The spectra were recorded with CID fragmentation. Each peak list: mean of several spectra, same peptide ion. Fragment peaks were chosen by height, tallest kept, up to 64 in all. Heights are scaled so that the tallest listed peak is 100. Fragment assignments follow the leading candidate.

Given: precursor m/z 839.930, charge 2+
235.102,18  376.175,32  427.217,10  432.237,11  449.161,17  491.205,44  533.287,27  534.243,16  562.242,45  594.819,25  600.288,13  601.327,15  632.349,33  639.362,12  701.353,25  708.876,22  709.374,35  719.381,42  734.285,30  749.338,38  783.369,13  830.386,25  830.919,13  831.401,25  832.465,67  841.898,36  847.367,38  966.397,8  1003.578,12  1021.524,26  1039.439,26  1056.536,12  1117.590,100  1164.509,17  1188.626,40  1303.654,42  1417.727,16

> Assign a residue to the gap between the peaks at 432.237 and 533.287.
The distance between the peaks is 101.050, which fits the residue mass of threonine (T), 101.048.

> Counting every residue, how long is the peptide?
It contains 16 residues.

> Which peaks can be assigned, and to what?
235.102 [a2] | 376.175 [b3] | 432.237 [y4] | 491.205 [b4] | 533.287 [y5] | 534.243 [a5] | 562.242 [b5] | 594.819 [y12²⁺] | 632.349 [y6] | 708.876 [y14²⁺] | 709.374 [y14²⁺ 13C] | 719.381 [y7] | 734.285 [b7] | 830.919 [prec-H2O²⁺] | 831.401 [prec-NH3²⁺] | 832.465 [y8] | 847.367 [b8] | 1117.590 [y11] | 1188.626 [y12] | 1303.654 [y13]

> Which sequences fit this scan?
{"FDIDAN[Deamidated]GILSVTAVDK": 0.99}

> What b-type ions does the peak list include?
b3, b4, b5, b7 and b8.

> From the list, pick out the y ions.
y4, y5, y6, y7, y8, y11, y12, y13 and y14.

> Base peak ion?
What appears at m/z 1117.590 is y11, namely the last 11 residues (NGILSVTAVDK), charge 1+.

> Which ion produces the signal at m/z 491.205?
The ion b4 gives the peak at m/z 491.205; it corresponds to the first 4 residues (FDID), charge 1+.